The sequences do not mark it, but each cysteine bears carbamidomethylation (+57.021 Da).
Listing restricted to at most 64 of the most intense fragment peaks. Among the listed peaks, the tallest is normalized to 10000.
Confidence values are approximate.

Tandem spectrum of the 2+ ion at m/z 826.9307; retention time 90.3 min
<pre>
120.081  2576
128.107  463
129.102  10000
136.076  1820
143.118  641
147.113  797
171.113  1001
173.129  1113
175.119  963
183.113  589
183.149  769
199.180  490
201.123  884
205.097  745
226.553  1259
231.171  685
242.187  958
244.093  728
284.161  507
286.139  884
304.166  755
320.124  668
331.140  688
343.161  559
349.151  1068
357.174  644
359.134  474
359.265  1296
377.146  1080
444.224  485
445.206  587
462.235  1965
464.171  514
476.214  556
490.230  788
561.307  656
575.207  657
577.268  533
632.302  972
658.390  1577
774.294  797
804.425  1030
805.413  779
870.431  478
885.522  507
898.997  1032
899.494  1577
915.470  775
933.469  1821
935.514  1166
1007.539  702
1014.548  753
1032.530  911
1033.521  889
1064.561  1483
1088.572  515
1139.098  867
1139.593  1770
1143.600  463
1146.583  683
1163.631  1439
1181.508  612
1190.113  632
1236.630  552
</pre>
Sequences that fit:
1. LGDGFVEGYNELKVL (99%)
PTMs: none
Molecular formula: C76H117N17O24
Theoretical neutral mass: 1651.8457 Da
Precursor mass error: +0.7 ppm
Bonds covered: 9 of 14
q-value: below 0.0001
Protein match: Ion-translocating oxidoreductase complex subunit C (rnfC, H9U9Z4)
Taxon: Fervidobacterium pennivorans
Measured neutral mass: 1651.847 Da
Residues whose order the peaks leave open: L1-G2, G8-E11, V14-L15
Ions assigned: 120.08 = imm(F); 136.08 = imm(Y); 143.12 = a2; 171.11 = b2; 231.17 = y2; 286.14 = b3; 304.17 = internal-GFV; 320.12 = internal-DGF; 343.16 = b4; 357.17 = internal-NEL; 359.27 = y3; 377.15 = internal-GDGF; 462.24 = a5; 490.23 = b5; 935.51 = y8; 1064.56 = y9; 1163.63 = y10; 1181.51 = b11

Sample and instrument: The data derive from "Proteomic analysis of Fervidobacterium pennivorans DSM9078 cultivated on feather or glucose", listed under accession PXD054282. Material from Fervidobacterium pennivorans DSM 9078 was analysed. The sample: strain: DSM 9078; genome: CP003260. Digestion of the proteins employed trypsin. Run on Orbitrap Exploris 480.